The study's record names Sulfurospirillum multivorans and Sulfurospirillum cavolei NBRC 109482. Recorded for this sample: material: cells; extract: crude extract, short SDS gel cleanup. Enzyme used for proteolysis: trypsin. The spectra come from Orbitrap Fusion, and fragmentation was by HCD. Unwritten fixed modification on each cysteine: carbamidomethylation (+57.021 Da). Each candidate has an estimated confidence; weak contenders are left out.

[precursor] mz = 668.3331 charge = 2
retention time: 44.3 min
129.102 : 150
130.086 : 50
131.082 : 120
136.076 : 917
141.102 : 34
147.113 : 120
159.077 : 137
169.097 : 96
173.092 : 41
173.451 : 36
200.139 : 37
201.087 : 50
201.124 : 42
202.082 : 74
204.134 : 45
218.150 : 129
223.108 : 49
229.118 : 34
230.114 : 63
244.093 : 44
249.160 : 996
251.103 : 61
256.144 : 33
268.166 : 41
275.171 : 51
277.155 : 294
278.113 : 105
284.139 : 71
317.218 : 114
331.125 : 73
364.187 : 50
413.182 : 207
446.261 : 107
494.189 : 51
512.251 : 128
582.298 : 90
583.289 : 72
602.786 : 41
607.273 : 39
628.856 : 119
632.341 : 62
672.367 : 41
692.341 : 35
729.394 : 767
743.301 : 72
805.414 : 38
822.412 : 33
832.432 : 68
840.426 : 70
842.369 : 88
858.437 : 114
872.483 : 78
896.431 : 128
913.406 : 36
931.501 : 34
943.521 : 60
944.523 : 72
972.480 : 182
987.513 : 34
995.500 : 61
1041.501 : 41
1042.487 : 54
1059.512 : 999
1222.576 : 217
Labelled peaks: 147.113 y1, 218.150 y2, 317.218 y3, 446.261 y4, 632.341 y5, 729.394 y6, 858.437 y7, 972.480 y8, 1059.512 y9, 1222.576 y10, 277.155 b2, 364.187 b3, 607.273 b5, 129.102 y1-H2O, 130.086 y1-NH3, 200.139 y2-H2O, 201.124 y2-NH3, 840.426 y7-H2O, 1041.501 y9-H2O, 1042.487 y9-NH3, 602.786 y10-H2O(2+), 249.160 a2, 202.082 SN internal, 223.108 YS-CO internal, 229.118 EV internal, 244.093 NE internal, 251.103 YS internal, 256.144 PW-CO internal, 284.139 PW internal, 331.125 SNE internal, 413.182 EPW internal, 494.189 YSNE internal, 512.251 PWEV internal, 583.289 PWEVA internal, 136.076 imm. Y
Rank 1: IYSNEPWEVAK
Posterior probability: 99%
Competing matches: n/a
Modified residues: none | Chemical formula: C62H90N14O19 | Calculated mass: 1334.6507 Da | Error: +0.7 ppm | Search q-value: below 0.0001 | Protein: 1-(5-phosphoribosyl)-5-[(5-phosphoribosylamino)methylideneamino] imidazole-4-carboxamide isomerase (hisA, A0AA86AQ78) | Taxon: Sulfurospirillum multivorans | Order taken from the database: none